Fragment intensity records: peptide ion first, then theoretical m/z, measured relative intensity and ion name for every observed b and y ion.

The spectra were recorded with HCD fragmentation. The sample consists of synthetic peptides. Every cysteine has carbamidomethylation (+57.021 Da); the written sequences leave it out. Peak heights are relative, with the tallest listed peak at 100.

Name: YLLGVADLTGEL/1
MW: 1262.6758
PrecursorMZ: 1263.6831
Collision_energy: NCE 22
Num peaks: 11
419.214 4 y4
546.329 12 b5
617.366 21 b6
718.362 17 y7
732.393 33 b7
845.477 62 b8
874.452 22 y9
946.524 54 b9
987.536 22 y10
1003.546 20 b10
1132.589 100 b11

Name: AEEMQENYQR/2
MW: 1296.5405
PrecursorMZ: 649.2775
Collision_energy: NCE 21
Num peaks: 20
175.119 31 y1
201.087 81 b2
303.178 31 y2
330.130 86 b3
419.196 7 y6 2+
461.170 29 b4
466.241 31 y3
484.716 12 y7 2+
549.238 58 y8 2+
580.284 49 y4
589.229 25 b5
613.759 13 y9 2+
709.326 82 y5
718.271 20 b6
832.314 9 b7
837.385 100 y6
968.425 67 y7
995.378 11 b8
1097.468 55 y8
1123.436 9 b9

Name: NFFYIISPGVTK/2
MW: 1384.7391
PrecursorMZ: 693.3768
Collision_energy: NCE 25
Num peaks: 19
147.113 5 y1
248.160 10 y2
262.119 61 b2
404.250 1 y4
407.755 1 y8 2+
409.187 100 b3
489.287 1 y9 2+
501.303 37 y5
562.821 4 y10 2+
572.250 29 b4
588.335 57 y6
685.334 17 b5
701.419 78 y7
798.419 5 b6
814.503 66 y8
885.451 2 b7
977.567 83 y9
1124.635 61 y10
1138.593 1 b10

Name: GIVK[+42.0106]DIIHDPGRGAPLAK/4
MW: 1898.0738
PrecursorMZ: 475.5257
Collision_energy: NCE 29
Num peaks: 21
147.113 12 y1
171.113 18 b2
218.150 7 y2
270.181 15 b3
373.540 3 y11 3+
411.235 2 y12 3+
428.287 3 y4
433.764 100 y9 2+
487.272 5 y14 3+
491.277 5 y10 2+
543.974 32 y15 3+
559.807 24 y11 2+
576.997 41 y16 3+
616.349 16 y12 2+
672.891 10 y13 2+
730.404 37 y14 2+
736.404 1 b14 2+
815.457 10 y15 2+
866.521 15 y9
981.548 3 y10
1118.607 1 y11

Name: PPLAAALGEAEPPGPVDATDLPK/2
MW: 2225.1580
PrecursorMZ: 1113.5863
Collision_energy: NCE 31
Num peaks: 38
147.113 9 y1
195.113 5 b2
244.166 68 y2
308.197 21 b3
357.250 15 y3
379.234 33 b4
450.271 36 b5
472.277 8 y4
521.308 44 b6
573.324 10 y5
603.822 2 y12 2+
634.392 31 b7
644.361 20 y6
691.414 7 b8
759.388 8 y7
820.456 26 b9
891.493 21 b10
924.473 2 y19 2+
955.509 9 y9
1012.531 15 y10
1020.536 99 b11
1109.584 14 y11
1117.589 8 b12
1206.636 100 y12
1271.663 7 b14
1335.679 7 y13
1368.716 2 b15
1406.716 11 y14
1467.784 3 b16
1535.759 4 y15
1582.811 3 b17
1592.780 18 y16
1653.848 1 b18
1705.864 5 y17
1776.901 4 y18
1847.938 1 y19
1869.923 3 b20
1983.007 4 b21

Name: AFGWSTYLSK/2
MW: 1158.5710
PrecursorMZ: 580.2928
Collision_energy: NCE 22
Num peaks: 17
147.113 3 y1
219.113 63 b2
234.145 9 y2
276.134 16 b3
347.229 3 y3
442.729 3 y7 2+
462.214 14 b4
471.240 6 y8 2+
510.292 4 y4
544.774 24 y9 2+
549.246 3 b5
611.340 8 y5
698.372 47 y6
884.451 14 y7
926.441 2 b8
941.473 100 y8
1088.541 1 y9

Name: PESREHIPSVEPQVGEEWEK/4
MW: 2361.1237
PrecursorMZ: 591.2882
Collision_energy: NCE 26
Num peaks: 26
147.113 4 y1
276.155 2 y2
368.672 3 b6 2+
389.174 2 y6 2+
421.211 5 b11 3+
425.214 5 b7 2+
438.709 6 y7 2+
453.561 4 b12 3+
462.235 5 y3
473.741 2 b8 2+
496.248 3 b13 3+
517.257 9 b9 2+
551.264 27 y9 2+
566.791 15 b10 2+
631.312 100 b11 2+
679.839 13 b12 2+
720.320 7 y5
736.337 5 b6
743.868 54 b13 2+
777.341 65 y6
793.402 3 b14 2+
849.421 23 b7
876.410 33 y7
1004.468 2 y8
1101.521 3 y9
1261.617 2 b11

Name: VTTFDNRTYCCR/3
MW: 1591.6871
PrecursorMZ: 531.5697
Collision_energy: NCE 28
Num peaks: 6
201.123 11 b2
515.221 18 y7 2+
572.735 11 y8 2+
646.269 23 y9 2+
696.793 100 y10 2+
747.317 49 y11 2+

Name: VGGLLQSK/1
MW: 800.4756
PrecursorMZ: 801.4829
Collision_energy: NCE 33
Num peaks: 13
147.113 15 y1
157.097 4 b2
214.119 54 b3
234.145 41 y2
327.203 98 b4
362.203 100 y3
440.287 52 b5
475.287 90 y4
568.345 27 b6
588.372 12 y5
645.393 37 y6
655.377 14 b7
702.414 35 y7

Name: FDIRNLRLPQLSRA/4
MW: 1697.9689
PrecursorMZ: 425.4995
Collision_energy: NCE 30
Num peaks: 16
263.103 2 b2
333.188 11 y3
336.195 3 y6 2+
343.538 1 b8 3+
441.937 4 y11 3+
446.272 15 y4
458.262 7 b7 2+
479.632 67 y12 3+
514.804 7 b8 2+
517.974 100 y13 3+
527.330 2 y9 2+
563.330 1 b9 2+
574.331 1 y5
584.352 3 y10 2+
627.359 5 b10 2+
671.383 4 y6

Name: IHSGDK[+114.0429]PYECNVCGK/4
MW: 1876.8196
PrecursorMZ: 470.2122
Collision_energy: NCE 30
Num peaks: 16
147.113 26 y1
204.134 42 y2
251.150 62 b2
338.182 11 b3
364.165 100 y3
376.688 11 b6 2+
425.214 8 b7 2+
463.233 29 y4
506.746 11 b8 2+
510.231 14 b5
563.736 9 y9 2+
571.267 8 b9 2+
577.276 17 y5
737.307 7 y6
752.369 18 b6
866.349 5 y7